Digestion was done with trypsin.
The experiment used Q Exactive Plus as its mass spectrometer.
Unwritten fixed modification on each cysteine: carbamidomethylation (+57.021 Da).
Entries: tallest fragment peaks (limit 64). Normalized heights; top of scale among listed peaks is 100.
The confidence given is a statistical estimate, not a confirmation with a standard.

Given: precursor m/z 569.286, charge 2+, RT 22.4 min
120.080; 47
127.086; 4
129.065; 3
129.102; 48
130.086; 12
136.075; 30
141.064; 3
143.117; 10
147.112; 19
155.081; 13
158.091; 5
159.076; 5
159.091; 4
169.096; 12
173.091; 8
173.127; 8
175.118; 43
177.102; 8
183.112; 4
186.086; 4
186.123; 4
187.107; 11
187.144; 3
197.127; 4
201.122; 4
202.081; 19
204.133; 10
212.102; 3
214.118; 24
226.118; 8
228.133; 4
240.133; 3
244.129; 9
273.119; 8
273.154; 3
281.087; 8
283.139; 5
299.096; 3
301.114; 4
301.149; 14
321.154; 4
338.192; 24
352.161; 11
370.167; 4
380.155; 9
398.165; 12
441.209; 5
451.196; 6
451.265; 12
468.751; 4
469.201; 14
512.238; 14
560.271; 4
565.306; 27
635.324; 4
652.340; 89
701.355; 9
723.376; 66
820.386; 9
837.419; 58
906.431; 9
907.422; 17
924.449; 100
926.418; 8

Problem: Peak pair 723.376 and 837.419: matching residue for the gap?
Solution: Spacing 114.043 -> asparagine (N), residue mass 114.043.

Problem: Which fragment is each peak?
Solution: y1 +R 175.118, y3 +LY 451.265, y4 +N 565.306, y5 +S 652.340, y6 +A 723.376, y7 +N 837.419, y8 +S 924.449, b3 +GGV 214.118, b4 +S 301.149, y1-17 158.091, y2-17 321.154, y7-17 820.386, y8-18 906.431, y8-17 907.422, b4-18 283.139, b5-17 398.165, b6-17 469.201, a3 186.123, a4 273.154, int. AS-18 141.064, int. AS 159.076, int. VS-18 169.096, int. NA 186.086, int. VS 187.107, int. SN 202.081, int. GVS-18 226.118, int. NL 228.133, int. GVS 244.129, int. SNA 273.119, Imm-Y 136.075

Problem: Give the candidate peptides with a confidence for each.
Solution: GGVSNASNLYR
Est. probability: 99%
Runners-up: none